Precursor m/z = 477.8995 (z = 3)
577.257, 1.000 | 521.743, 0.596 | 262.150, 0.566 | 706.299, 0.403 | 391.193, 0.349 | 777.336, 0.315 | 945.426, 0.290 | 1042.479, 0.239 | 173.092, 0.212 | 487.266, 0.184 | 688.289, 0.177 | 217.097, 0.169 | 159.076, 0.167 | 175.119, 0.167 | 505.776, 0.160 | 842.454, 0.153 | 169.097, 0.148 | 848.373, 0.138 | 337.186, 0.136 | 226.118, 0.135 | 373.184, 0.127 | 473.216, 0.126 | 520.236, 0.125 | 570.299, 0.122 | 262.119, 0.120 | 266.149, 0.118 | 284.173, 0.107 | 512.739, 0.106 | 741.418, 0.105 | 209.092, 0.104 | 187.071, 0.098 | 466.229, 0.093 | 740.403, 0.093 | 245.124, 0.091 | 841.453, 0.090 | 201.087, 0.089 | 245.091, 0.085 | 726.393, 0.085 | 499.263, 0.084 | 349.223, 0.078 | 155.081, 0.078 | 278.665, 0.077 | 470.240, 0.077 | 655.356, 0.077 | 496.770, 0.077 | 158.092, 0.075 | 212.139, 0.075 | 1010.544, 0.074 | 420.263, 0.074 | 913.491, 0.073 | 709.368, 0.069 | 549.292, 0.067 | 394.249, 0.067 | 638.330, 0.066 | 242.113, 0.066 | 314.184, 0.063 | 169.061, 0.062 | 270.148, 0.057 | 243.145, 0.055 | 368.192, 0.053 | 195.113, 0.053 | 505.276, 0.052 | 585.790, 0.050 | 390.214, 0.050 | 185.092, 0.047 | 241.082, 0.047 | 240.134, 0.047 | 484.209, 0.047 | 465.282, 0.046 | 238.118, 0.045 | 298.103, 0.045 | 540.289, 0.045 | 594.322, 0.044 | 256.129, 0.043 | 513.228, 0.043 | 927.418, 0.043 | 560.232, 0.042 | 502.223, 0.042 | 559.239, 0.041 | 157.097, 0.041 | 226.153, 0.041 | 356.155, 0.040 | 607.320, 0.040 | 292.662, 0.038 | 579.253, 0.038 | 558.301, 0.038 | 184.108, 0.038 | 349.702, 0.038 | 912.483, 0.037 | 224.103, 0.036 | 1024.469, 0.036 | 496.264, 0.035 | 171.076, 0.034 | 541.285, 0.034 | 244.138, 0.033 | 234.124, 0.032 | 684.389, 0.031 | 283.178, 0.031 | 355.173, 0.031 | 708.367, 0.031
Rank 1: FNKPPAAEGEESR
Reliability: 0.99
Close rivals: -
Formula: C61H94N18O22
Theoretical neutral mass: 1430.6790 Da
Precursor mass error: -1.6 ppm
Matched intensity: 69%
Bonds covered: 11 of 12
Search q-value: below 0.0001
Source protein: Pterin-binding enzyme domain protein (SPO1863, Q5LSA5)
Protein positions: 328-340
Species: Ruegeria pomeroyi
Observed mass: 1430.677 Da
Order not shown by the fragments: F1-N2
Identified fragments:
ion	m/z
y1-NH3	158.092
int(EG-CO)	159.076
int(EG-H2O)	169.061
int(PA)	169.097
int(AE-CO)	173.092
y1	175.119
int(EG)	187.071
int(PP)	195.113
int(AE)	201.087
int(KP)	226.153
a2	234.124
int(PAA)	240.134
int(NK)	243.145
b4²⁺	244.138
b2-NH3	245.091
y2-NH3	245.124
b2	262.119
y2	262.150
int(PPA)	266.149
b5²⁺	292.662
int(PPAA)	337.186
b3-NH3	373.184
b3	390.214
y3	391.193
int(PPAAE)	466.229
b4-NH3	470.240
y9²⁺	473.216
b4	487.266
y4-H2O	502.223
b10-NH3²⁺	512.739
y10-NH3²⁺	513.228
y4	520.236
y10²⁺	521.743
y5-NH3	560.232
y5	577.257
y11²⁺	585.790
b6-NH3	638.330
b6	655.356
y6-H2O	688.289
y6	706.299
b7-NH3	709.368
b7	726.393
y7	777.336
y8	848.373
y9-H2O	927.418
y9	945.426
b10-NH3	1024.469
y10	1042.479

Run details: Species in the dataset: Alteromonas macleodii and Ruegeria pomeroyi DSS-3. Proteins were proteolysed with trypsin. MS instrument: Orbitrap Fusion.